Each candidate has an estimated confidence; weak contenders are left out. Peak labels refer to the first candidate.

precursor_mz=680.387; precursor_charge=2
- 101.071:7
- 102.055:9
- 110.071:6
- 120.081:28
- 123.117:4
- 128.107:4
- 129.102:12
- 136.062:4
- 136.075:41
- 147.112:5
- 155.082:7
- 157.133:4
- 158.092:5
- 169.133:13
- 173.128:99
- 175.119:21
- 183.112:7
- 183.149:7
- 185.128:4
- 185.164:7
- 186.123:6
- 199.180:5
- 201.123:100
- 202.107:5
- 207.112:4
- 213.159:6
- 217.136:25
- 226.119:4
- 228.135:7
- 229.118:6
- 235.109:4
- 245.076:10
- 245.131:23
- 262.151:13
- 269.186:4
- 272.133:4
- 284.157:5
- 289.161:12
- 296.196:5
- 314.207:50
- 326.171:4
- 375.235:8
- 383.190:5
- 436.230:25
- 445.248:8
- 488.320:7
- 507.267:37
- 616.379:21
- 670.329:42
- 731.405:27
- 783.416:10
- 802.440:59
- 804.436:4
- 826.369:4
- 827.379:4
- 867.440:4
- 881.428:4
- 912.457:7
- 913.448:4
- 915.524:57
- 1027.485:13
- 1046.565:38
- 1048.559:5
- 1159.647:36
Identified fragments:
101.071  imm Q
157.133  int(LA-CO)
158.092  y1-NH3
173.128  a2
175.119  y1
183.112  b2-H2O
185.128  int(LA)
185.164  int(VL-CO)
201.123  b2
213.159  int(VL)
217.136  int(LM-CO)
245.131  int(LM)
262.151  y2
296.196  b3-H2O
314.207  b3
375.235  y3
445.248  b4
488.320  y4
616.379  y5
731.405  y6
802.440  y7
915.524  y8
1046.565  y9
1159.647  y10
Potential peptides:
* TVLMLADQLLSR (prob. 99%)
Modifications: none | Molecular formula: C59H106N16O18S | Theoretical neutral mass: 1358.7592 Da | Explained intensity: 62% | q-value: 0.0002 | Organism: Ectocarpus siliculosus | Residues the ladder does not order: T1-V2
Looks chimeric with: VTTAGPIDGSIDELYAFGGR, 3+, precursor 680.34. Ions: y3 289.161, y4 436.230, y5 507.267, y6 670.329, y7 783.416, y8 912.457, y9 1027.485

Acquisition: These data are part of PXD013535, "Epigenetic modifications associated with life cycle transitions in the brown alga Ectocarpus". The sample was prepared from Ectocarpus siliculosus. The sample: strain: Ec32; material: histones from isolated nuclei; extract: acid-extracted histones, SDS-PAGE gel band, protease digest. Peptides were generated by digestion with trypsin. Spectra were recorded on Q Exactive HF-X using HCD fragmentation.